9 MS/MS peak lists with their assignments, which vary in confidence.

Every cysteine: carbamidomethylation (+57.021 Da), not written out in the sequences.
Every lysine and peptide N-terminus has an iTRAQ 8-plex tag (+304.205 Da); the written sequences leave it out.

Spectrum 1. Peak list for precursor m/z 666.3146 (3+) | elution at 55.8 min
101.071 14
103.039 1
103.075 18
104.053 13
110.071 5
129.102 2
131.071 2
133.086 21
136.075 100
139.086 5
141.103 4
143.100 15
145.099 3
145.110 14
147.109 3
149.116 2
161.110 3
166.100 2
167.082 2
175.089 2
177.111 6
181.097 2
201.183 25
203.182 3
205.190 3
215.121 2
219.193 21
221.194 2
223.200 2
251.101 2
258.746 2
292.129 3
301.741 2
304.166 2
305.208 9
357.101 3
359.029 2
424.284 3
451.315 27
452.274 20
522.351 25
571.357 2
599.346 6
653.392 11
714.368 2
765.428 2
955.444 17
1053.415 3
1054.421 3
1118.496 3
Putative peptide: FFDS(+79.97)GDYQMAK (0.99)
Modified residues: phosphorylation on S4 | Backbone bonds with an ion: 7 of 10 | Protein: Endosulfine, isoform A (endos, Q9VUB8) | Species: Drosophila melanogaster | Residues the ladder does not order: S4-D6, Y7-Q8
Matched peaks:
101.071	immonium Q
104.053	immonium M
136.075	immonium Y
292.129	int(YQ)
305.208	whole tag
424.284	a1
451.315	y1
452.274	b1
522.351	y2
599.346	b2
653.392	y3
714.368	b3
955.444	b6-H3PO4
1053.415	b6
1054.421	b6 isotope
1118.496	b7-H3PO4

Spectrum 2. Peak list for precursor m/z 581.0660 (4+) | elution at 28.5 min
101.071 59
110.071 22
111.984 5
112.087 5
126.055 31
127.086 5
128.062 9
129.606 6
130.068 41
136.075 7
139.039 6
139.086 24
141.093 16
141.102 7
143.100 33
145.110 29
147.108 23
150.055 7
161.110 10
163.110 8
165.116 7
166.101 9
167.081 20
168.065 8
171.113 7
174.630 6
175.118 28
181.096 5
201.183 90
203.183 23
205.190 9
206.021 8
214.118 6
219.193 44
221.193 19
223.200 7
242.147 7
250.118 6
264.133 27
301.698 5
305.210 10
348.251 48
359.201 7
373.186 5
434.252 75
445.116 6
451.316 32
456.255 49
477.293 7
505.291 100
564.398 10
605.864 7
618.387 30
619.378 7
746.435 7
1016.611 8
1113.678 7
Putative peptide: EALQPTS(+79.97)PPQKPPSR (0.80); or EALQPT(+79.97)SPPQKPPSR (0.15)
Protein: Cyclin-K (CycK, Q961D1) | Species: Drosophila melanogaster
Matched peaks, taking the likeliest candidate:
101.071	immonium Q
112.087	immonium R-NH3
175.118	y1
305.210	whole tag
359.201	y3
434.252	b1
456.255	y4
477.293	a2
505.291	b2
605.864	y8^2+
746.435	b4
1016.611	y6
1113.678	y7

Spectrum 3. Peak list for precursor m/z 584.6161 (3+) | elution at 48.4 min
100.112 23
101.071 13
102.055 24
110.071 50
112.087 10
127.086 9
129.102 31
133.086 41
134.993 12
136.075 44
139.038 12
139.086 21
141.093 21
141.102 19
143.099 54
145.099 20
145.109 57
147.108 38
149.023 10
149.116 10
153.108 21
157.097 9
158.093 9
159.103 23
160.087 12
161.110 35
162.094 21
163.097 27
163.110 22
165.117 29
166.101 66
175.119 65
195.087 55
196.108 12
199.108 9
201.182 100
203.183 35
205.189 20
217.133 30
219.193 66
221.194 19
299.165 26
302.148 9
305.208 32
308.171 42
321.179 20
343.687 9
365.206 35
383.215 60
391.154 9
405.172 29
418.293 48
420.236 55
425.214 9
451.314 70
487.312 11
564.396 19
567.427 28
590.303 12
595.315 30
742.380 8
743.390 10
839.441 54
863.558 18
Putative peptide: DTS(+79.97)PQPFGLSYR (0.85); or DT(+79.97)SPQPFGLSYR (0.10)
Modified residues: phosphorylation on S3 | Backbone bonds with an ion: 6 of 11 | Protein: Isoform A of Embryonic polarity protein dorsal (dl, P15330-2) | Species: Drosophila melanogaster | Residues the ladder does not order: T2-Q5, G8-L9, S10-Y11
Matched peaks, taking the likeliest candidate:
101.071	immonium Q
112.087	immonium R-NH3
136.075	immonium Y
158.093	y1-NH3
175.119	y1
420.236	b1
425.214	y3
590.303	b3-H3PO4
595.315	y5
742.380	y6
839.441	y7

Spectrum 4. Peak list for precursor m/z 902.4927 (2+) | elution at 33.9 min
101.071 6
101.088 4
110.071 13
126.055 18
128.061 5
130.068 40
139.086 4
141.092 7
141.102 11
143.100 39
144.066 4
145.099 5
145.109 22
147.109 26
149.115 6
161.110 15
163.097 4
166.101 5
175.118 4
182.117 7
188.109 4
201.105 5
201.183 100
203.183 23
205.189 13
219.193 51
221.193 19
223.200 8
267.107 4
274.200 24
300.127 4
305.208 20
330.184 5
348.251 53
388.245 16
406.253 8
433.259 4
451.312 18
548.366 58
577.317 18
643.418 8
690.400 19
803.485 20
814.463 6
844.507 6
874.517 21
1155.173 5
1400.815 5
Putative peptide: TGNLLAS(+79.97)SQPK (0.50); or TGNLLASS(+79.97)QPK (0.45)
Protein: Granny smith, isoform F (grsm, A0A0C4FEI8) | Species: Drosophila melanogaster
Matched peaks, taking the likeliest candidate:
101.071	immonium Q
305.208	whole tag
406.253	b1
451.312	y1
548.366	y2
577.317	b3
690.400	b4
803.485	b5
874.517	b6

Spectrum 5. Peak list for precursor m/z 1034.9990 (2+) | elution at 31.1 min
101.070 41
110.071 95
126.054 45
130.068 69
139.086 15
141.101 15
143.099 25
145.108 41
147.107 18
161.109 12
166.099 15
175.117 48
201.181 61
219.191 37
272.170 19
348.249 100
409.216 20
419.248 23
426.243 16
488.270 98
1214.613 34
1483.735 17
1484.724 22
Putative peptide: NS(+79.97)PATPVYQETAPGPR (0.90)
Modified residues: phosphorylation on S2 | Backbone bonds with an ion: 6 of 15 | Protein: Signal recognition particle subunit SRP72 (Srp72, Q5BHY9) | Species: Drosophila melanogaster | Residues the ladder does not order: P3-T5, P6-A12, P13-G14
Matched peaks:
101.070	immonium Q
175.117	y1
272.170	y2
409.216	y4-NH3
419.248	b1
426.243	y4
488.270	b2-H3PO4
1214.613	y11
1483.735	y14

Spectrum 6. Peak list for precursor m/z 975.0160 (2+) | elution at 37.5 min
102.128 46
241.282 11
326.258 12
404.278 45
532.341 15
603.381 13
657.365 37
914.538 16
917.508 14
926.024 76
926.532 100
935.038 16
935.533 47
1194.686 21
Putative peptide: VQATARPPS(+79.97)PLNTGR (0.90)
Modified residues: phosphorylation on S9 | Backbone bonds with an ion: 4 of 14 | Residues the ladder does not order: T4-S9, P10-R15
Matched peaks:
404.278	b1
532.341	b2
603.381	b3
657.365	y6
914.538	b6-NH3
926.024	parent-H3PO4^2+
926.532	parent-H3PO4^2+ isotope
1194.686	b9-H3PO4

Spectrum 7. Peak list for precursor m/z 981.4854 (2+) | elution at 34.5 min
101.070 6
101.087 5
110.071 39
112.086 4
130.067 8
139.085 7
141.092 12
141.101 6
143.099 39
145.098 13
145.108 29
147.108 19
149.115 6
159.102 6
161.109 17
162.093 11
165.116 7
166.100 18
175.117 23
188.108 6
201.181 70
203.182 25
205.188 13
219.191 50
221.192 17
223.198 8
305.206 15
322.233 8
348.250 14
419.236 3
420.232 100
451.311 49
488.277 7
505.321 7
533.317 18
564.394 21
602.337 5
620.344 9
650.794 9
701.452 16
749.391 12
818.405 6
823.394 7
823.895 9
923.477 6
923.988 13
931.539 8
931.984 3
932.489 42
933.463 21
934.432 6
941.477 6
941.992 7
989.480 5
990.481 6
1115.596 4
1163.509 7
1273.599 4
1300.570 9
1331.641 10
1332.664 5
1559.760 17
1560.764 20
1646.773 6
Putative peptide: DLSES(+79.97)DTEHLK (0.98)
Modified residues: phosphorylation on S5 | Backbone bonds with an ion: 8 of 10 | Residues the ladder does not order: S5-D6, T7-E8
Matched peaks:
110.071	immonium H
305.206	whole tag
420.232	b1
451.311	y1
505.321	a2
533.317	b2
564.394	y2
602.337	b3-H2O
620.344	b3
650.794	b9-H3PO4^2+
701.452	y3
749.391	b4
818.405	b5-H3PO4
931.539	y5
932.489	parent-H3PO4^2+
1300.570	b9-H3PO4

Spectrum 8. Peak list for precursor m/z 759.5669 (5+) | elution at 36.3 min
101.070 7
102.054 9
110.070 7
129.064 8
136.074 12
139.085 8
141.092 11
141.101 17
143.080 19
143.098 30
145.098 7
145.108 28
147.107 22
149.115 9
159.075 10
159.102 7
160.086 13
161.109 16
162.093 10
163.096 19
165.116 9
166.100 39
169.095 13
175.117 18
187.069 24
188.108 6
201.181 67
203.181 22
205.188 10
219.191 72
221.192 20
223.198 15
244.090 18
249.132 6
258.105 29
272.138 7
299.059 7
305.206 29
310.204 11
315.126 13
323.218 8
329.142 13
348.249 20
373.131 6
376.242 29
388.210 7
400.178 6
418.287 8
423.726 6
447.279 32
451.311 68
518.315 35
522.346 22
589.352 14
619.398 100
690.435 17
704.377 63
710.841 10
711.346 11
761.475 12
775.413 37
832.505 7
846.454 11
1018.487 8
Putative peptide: AAAADAAGDAADNGTS(+79.97)KDGEDAADAAAAAPAK (0.55); or AAAADAAGDAADNGT(+79.97)SKDGEDAADAAAAAPAK (0.35)
Protein: Bacchus (Bacc, Q9VQF7) | Species: Drosophila melanogaster
Matched peaks, taking the likeliest candidate:
102.054	immonium E
244.090	int(AGD)
258.105	int(AAD)
305.206	whole tag
310.204	y3^2+
315.126	int(DAAG)
329.142	int(AAAD)
348.249	a1
373.131	int(DAAD)
376.242	b1
447.279	b2
451.311	y1
518.315	b3
522.346	y2
589.352	b4
619.398	y3
690.435	y4
704.377	b5
761.475	y5
775.413	b6
832.505	y6
846.454	b7
1018.487	b9

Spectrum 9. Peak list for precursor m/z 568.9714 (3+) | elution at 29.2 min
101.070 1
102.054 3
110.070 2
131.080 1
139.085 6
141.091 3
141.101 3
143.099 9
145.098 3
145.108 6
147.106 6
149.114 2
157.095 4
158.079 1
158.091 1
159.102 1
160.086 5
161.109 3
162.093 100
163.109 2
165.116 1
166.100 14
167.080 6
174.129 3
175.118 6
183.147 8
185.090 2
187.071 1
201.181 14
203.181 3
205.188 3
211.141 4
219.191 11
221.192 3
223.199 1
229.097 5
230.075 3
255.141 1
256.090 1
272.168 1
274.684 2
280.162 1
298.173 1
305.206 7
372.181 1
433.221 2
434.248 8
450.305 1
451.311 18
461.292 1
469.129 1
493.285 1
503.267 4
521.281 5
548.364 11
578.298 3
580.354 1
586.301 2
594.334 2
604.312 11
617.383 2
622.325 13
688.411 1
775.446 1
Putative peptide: ESTPLSAS(+79.97)PK (0.90); or ESTPLS(+79.97)ASPK (0.05)
Modified residues: phosphorylation on S8 | Backbone bonds with an ion: 5 of 9 | Residues the ladder does not order: P4-S8
Matched peaks, taking the likeliest candidate:
102.054	immonium E
274.684	y2^2+
305.206	whole tag
434.248	b1
451.311	y1
493.285	a2
503.267	b2-H2O
521.281	b2
548.364	y2
594.334	a3
604.312	b3-H2O
617.383	y3-H3PO4
622.325	b3
775.446	y5-H3PO4

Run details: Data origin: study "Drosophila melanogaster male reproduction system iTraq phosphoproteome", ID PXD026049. Sample from Drosophila melanogaster. Male reproductive systems (testis, accessory gland, ejaculatory duct and bulb) dissected; proteins extracted, digested, iTRAQ-labelled, phosphopeptides enriched with TiO2; LC-MS/MS on Q Exactive HF. Conditions of this sample: material: male reproductive system (testis, accessory gland, ejaculatory duct, ejaculatory bulb); extract: TiO2 phosphopeptide enrichment; mixed conditions: Wolbachia wMel-infected and uninfected males, 3 replicates each. Proteins were cut into peptides with trypsin. Spectra from Q Exactive HF, fragmentation method HCD.